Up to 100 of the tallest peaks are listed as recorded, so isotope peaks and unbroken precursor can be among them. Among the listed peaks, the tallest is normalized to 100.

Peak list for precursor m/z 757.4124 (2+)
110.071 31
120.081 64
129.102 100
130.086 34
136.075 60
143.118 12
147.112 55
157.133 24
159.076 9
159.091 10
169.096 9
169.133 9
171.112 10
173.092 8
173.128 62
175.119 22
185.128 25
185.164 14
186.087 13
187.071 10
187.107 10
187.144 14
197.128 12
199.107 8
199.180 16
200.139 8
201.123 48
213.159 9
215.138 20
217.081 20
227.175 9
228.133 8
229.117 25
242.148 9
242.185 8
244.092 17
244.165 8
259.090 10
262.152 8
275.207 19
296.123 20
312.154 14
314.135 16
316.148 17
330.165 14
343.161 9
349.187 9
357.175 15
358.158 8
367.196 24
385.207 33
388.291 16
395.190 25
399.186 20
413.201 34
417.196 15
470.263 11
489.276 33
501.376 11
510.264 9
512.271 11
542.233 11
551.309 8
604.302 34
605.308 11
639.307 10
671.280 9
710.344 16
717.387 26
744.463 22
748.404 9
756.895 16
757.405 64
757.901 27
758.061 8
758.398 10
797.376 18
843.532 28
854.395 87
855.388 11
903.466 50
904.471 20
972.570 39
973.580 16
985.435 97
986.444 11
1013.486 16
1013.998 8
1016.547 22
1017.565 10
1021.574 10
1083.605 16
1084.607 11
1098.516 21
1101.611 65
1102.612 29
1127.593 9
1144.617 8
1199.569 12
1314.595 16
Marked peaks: 157.133 a(2)+, 159.091 imm W, 175.119 y(1)+, 185.128 b(2)+, 242.148 b(3)+, 262.152 y(2)+, 489.276 y(4)+, 604.302 y(5)+, 605.308 y(5)+ isotope, 717.387 y(6)+, 748.404 parent-H2O++, 757.405 parent++, 757.901 parent++ isotope, 758.398 parent++ 2nd isotope, 903.466 y(7)+, 904.471 y(7)+ isotope, 1016.547 y(8)+, 1144.617 y(9)+
Peptide call: ALGQQIWLDNLSR
Match confidence: 0.90
Elemental formula: C67H108N20O20
Theoretical neutral mass: 1512.8049 Da
Share of listed intensity explained: 19%
Bond coverage: 10 of 12
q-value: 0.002

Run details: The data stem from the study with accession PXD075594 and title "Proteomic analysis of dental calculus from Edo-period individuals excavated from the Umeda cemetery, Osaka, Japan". Palaeoproteomic analysis of dental calculus from premodern commoners buried in an urban cemetery, used to identify dietary proteins and assess the accessibility of food items. Calculus from each individual was extracted separately, and EDTA and pellet fractions were analysed by LC-MS/MS alongside bone collagen stable isotope analysis. Sample conditions: organism: Homo sapiens; material: dental calculus (archaeological). Peptides were produced with trypsin as the protease. These are HCD spectra acquired on Q Exactive Plus.